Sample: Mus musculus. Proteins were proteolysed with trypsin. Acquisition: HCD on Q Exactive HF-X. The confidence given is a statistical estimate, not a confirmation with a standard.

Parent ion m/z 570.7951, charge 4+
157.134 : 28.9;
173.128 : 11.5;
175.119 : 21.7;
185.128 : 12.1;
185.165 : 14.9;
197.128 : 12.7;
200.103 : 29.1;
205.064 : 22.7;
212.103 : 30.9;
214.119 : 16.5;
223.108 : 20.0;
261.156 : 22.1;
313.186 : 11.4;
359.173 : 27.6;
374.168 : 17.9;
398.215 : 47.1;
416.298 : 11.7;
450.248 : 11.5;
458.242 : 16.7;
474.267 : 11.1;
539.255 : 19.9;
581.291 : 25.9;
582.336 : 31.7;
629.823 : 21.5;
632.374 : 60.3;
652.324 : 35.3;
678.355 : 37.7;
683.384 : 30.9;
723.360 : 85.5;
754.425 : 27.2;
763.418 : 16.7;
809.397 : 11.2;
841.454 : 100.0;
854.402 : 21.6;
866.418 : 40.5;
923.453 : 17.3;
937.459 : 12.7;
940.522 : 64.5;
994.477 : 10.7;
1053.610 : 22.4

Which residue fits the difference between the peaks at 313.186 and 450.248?
The distance between the peaks is 137.062, which fits the residue mass of histidine (H), 137.059.

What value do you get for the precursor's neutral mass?
2279.151 Da. Working: subtract the proton mass 1.00728 from the m/z, then multiply by 4.

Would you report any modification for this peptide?
No, none.

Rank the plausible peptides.
ALQHMAAMSSAQIVSATAIHNK
ID confidence: firm, 99%

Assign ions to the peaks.
- 157.134: a2
- 185.128: b2
- 200.103: internal-AQ
- 261.156: y2
- 313.186: b3
- 374.168: internal-SSAQ
- 398.215: y3
- 450.248: b4
- 581.291: b5
- 582.336: y5
- 652.324: b6
- 683.384: y6
- 723.360: b7
- 754.425: y7
- 841.454: y8
- 854.402: b8
- 940.522: y9
- 1053.610: y10

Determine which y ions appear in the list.
y2, y3, y5, y6, y7, y8, y9 and y10.

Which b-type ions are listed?
b2, b3, b4, b5, b6, b7 and b8.